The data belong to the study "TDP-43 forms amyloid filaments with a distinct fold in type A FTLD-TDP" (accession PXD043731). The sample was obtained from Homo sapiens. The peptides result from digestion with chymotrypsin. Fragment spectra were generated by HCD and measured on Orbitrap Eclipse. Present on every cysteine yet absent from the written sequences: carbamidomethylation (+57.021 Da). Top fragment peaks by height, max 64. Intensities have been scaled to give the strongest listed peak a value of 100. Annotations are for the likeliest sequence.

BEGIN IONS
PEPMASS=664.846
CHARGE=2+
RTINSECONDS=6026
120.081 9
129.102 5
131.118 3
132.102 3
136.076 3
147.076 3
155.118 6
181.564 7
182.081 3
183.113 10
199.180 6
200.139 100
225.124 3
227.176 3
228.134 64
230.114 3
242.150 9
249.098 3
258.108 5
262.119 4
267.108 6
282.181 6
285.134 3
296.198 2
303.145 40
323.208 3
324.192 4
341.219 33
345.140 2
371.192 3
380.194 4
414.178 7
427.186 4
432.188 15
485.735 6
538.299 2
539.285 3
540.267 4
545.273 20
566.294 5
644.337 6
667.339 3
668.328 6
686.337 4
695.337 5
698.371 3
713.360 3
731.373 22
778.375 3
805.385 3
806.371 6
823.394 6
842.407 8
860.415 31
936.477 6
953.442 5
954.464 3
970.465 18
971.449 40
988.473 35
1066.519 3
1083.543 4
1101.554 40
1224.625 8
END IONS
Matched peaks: {"y2 +HF": 303.145, "y3 +E": 432.188, "y4 +L": 545.273, "y5 +V": 644.337, "y6 +S": 731.373, "y7 +E": 860.415, "y8 +Q": 988.473, "y9 +I": 1101.554, "b2 +NL": 228.134, "b3 +I": 341.219, "y2-H2O": 285.134, "y3-H2O": 414.178, "y6-H2O": 713.360, "y7-H2O": 842.407, "y8-H2O": 970.465, "y8-NH3": 971.449, "y8-H2O^2+": 485.735, "y9-H2O": 1083.543, "b3-H2O": 323.208, "b3-NH3": 324.192, "b6-H2O": 667.339, "b6-NH3": 668.328, "a2": 200.139, "int(LI-CO)": 199.180, "int(LI)": 227.176, "int(QE-CO)": 230.114, "int(IQ)": 242.150, "int(EH-H2O)": 249.098, "int(QE)": 258.108, "int(EH)": 267.108, "int(QES)": 345.140, "int(IQE)": 371.192, "int(LEH)": 380.194, "imm F": 120.081}
Shortlist:
1. NLIQESVLEHF (0.99)
Modified residues: none
Theoretical neutral mass: 1327.6772 Da
Explained intensity: 81%
Backbone bonds with an ion: 8 of 10
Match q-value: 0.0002
Residues whose order the peaks leave open: N1-L2, H10-F11